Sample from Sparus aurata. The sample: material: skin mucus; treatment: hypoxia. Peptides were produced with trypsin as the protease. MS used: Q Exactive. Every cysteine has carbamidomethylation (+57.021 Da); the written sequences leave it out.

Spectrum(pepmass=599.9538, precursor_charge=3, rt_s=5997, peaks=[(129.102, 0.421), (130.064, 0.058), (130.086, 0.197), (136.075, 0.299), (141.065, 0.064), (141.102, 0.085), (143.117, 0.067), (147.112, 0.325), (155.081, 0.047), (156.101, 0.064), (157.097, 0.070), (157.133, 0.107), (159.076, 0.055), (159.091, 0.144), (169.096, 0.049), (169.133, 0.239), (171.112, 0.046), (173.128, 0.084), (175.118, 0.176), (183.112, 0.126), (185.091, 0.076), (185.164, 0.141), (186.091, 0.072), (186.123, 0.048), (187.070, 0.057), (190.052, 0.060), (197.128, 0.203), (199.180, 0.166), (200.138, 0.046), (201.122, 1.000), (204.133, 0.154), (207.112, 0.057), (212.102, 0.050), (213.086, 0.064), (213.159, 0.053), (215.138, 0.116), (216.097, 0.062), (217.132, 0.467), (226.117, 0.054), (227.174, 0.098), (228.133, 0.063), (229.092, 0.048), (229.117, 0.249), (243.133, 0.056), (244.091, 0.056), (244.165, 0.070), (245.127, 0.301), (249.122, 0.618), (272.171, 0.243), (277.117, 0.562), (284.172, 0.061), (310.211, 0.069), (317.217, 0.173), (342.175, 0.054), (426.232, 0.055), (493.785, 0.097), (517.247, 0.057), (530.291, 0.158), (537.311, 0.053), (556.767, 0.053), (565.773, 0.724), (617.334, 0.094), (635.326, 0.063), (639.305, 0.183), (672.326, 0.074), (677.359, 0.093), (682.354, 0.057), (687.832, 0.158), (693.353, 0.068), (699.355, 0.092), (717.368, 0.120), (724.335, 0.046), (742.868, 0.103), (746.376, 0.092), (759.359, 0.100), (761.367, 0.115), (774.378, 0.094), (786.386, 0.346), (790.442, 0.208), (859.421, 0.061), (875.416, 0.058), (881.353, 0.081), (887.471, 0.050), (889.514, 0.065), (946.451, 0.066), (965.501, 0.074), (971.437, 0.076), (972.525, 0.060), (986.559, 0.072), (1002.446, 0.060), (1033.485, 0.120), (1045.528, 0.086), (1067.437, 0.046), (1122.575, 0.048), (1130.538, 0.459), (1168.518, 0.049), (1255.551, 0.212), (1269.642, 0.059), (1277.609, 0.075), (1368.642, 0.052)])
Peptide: FEFPFPSAEEAQRDK
Estimated probability: 99%
PTMs: none; Molecular formula: C82H116N20O26; Theoretical neutral mass: 1796.8370 Da; Bond coverage: 10 of 14; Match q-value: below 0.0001; Protein match: Coiled-coil and C2 domain-containing protein 1B (CC2D1A, A0A671TME7); Protein positions: 727-741; Protein's organism: Sparus aurata; Neutral mass: 1796.840 Da
Identified fragments:
565.77 → y10++
249.12 → a2
277.12 → b2
1130.54 → y10
129.10 → y1-H2O
147.11 → y1
130.09 → y1-NH3
639.31 → y11++
687.83 → y12++
1033.49 → y9
761.37 → y13++
617.33 → y5
746.38 → y6
1277.61 → y11
946.45 → y8
875.42 → y7
517.25 → y9++
556.77 → y10-H2O++